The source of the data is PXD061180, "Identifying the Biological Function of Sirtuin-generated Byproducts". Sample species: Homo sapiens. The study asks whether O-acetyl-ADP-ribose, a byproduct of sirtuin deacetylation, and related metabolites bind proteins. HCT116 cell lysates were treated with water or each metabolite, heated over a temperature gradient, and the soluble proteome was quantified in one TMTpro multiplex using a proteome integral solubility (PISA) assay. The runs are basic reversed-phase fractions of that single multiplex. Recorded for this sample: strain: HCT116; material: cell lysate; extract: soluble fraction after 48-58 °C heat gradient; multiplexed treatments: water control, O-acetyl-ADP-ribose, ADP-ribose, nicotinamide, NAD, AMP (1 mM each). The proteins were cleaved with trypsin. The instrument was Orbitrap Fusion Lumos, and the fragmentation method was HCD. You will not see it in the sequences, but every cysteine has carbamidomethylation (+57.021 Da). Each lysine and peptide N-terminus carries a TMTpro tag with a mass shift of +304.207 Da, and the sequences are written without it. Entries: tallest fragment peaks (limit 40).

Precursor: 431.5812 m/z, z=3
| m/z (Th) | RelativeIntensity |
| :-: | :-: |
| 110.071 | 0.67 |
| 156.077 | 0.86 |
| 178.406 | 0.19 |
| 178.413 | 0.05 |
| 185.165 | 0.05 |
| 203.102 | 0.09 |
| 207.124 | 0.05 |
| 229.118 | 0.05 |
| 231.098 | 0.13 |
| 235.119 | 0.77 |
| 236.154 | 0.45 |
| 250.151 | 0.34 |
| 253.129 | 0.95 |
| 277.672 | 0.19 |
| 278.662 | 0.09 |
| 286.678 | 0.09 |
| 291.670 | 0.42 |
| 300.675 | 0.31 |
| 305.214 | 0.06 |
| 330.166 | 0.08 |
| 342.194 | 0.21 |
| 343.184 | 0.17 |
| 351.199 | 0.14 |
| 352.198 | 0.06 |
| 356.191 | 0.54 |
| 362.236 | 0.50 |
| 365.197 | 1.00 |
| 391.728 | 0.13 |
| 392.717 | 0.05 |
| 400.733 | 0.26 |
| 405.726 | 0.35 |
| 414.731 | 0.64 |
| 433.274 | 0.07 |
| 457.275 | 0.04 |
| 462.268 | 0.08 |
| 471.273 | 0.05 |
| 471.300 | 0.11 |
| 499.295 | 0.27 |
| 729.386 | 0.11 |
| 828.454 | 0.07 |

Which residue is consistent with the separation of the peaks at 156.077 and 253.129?
gap=97.052; residue=proline (P); residue mass=97.053

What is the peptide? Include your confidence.
- GHTEVIVPH (99%)

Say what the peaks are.
imm(H) = 110.071, y1 = 156.077, internal TE-CO = 203.102, internal EV = 229.118, internal TE = 231.098, y2-H2O = 235.119, b2^2 = 250.151, y2 = 253.129, b3-H2O^2 = 291.670, b3^2 = 300.675, whole tag = 305.214, internal TEV = 330.166, y3 = 352.198, b4-H2O^2 = 356.191, b1 = 362.236, b4^2 = 365.197, b5-H2O^2 = 405.726, b5^2 = 414.731, b6-H2O^2 = 462.268, b6^2 = 471.273, a2 = 471.300, b2 = 499.295, b4 = 729.386, b5 = 828.454